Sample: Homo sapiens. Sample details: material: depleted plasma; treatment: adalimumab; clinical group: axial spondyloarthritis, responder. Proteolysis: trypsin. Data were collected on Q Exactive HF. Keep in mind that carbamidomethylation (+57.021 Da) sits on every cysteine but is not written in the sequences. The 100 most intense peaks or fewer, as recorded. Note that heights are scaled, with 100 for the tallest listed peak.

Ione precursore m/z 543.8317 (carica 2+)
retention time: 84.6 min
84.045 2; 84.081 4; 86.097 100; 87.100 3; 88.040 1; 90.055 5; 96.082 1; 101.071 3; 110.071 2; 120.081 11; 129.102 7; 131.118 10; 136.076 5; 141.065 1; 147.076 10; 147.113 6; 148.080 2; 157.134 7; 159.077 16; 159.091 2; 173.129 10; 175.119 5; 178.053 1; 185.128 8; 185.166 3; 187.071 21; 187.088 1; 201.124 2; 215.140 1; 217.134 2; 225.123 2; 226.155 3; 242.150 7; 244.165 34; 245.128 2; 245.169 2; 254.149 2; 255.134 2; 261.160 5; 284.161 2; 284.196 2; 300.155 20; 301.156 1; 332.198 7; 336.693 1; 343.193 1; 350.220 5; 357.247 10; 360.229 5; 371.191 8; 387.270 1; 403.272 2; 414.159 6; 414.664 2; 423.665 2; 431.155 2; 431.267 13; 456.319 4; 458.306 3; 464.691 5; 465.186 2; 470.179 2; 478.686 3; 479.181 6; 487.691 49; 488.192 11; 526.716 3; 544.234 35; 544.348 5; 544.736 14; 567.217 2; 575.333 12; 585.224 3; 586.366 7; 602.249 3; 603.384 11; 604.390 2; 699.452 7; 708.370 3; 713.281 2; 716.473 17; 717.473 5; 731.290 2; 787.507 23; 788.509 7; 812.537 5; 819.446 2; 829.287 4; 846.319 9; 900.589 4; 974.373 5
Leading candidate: GEIALKQVTK (uncertain, 45%); alternatively GIEALKQVTK (outside chance, 25%)
Labelled peaks, assuming the first:
86.097,immonium L/I
787.507,y7
187.071,b2
300.155,b3
716.473,y6
159.077,a2
603.384,y5
173.129,int. VT-CO
185.128,int. IA
371.191,b4
788.509,y7+i
157.134,int. IA-CO
129.102,y1-H2O
147.113,y1
350.220,y6-NH3^2
717.473,y6+i
900.589,y8
84.081,immonium K-NH3
101.071,immonium Q
87.100,immonium L/I+i
201.124,int. VT
84.045,immonium E-H2O
604.390,y5+i
301.156,b3+i
Likely interfering peptide: HLVPGAPFLLQALVR (3+), giving y1 175.119, y3 387.270, y4 458.306, b6 575.333, y5 586.366, y6 699.452, y7 812.537, b8 819.446